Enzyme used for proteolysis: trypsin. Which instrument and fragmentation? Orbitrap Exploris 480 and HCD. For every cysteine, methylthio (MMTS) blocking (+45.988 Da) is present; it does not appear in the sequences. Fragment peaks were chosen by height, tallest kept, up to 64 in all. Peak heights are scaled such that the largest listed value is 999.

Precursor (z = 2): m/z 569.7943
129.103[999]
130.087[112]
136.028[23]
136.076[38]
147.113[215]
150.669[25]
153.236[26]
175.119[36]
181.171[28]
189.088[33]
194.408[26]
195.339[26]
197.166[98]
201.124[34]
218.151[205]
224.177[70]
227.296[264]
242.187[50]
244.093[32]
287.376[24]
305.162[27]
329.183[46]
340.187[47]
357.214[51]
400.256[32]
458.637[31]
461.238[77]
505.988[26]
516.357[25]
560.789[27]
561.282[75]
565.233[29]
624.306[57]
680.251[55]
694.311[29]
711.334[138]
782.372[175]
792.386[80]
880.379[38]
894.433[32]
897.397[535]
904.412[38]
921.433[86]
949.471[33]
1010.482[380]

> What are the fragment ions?
129.103 y1-H2O; 130.087 y1-NH3; 136.076 immonium Y; 147.113 y1; 201.124 y2-NH3; 218.151 y2; 224.177 b2-H2O; 242.187 b2; 244.093 int(NE); 329.183 y3-H2O; 340.187 b3-NH3; 357.214 b3; 461.238 y4; 560.789 precursor-H2O++; 561.282 precursor-NH3++; 624.306 y5; 694.311 y6-NH3; 711.334 y6; 782.372 y7; 792.386 b7; 880.379 y8-NH3; 897.397 y8; 904.412 b8-NH3; 921.433 b8; 1010.482 y9

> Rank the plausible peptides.
* KLDASYNEAK | good